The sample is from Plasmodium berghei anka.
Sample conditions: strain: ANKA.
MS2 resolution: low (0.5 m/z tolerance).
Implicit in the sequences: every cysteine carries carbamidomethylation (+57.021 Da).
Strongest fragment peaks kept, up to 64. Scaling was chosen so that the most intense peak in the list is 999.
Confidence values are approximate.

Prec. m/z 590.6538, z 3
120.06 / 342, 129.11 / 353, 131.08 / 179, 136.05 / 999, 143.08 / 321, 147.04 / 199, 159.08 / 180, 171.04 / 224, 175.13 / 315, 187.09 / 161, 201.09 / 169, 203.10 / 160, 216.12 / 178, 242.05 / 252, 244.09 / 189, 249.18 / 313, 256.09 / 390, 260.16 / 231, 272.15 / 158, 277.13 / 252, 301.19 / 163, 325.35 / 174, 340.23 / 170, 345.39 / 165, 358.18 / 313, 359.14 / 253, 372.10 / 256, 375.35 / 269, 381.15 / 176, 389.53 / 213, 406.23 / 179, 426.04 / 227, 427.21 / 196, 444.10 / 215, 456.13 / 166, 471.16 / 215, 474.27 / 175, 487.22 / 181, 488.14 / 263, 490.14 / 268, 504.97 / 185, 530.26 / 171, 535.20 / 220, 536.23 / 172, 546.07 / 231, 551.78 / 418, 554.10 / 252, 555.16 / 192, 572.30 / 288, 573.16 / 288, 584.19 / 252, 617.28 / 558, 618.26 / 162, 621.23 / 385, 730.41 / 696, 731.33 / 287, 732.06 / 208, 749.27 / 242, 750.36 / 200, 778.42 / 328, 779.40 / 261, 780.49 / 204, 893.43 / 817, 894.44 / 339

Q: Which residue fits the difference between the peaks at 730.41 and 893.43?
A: Observed 163.02, residue mass 163.06, matched to tyrosine (Y).

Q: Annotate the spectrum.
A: 147.04 y1 +K, 260.16 y2 +L, 488.14 y4 +EV, 617.28 y5 +E, 730.41 y6 +I, 893.43 y7 +Y, 554.10 y9++ +NV, 778.42 b6, 129.11 y1-H2O, 242.05 b2 or y2-H2O, 136.05 imm(Y), 618.26 y5 isotope, 731.33 y6 isotope, 894.44 y7 isotope

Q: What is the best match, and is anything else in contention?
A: IKT(ph)LQNVYIEEVLK - 0.98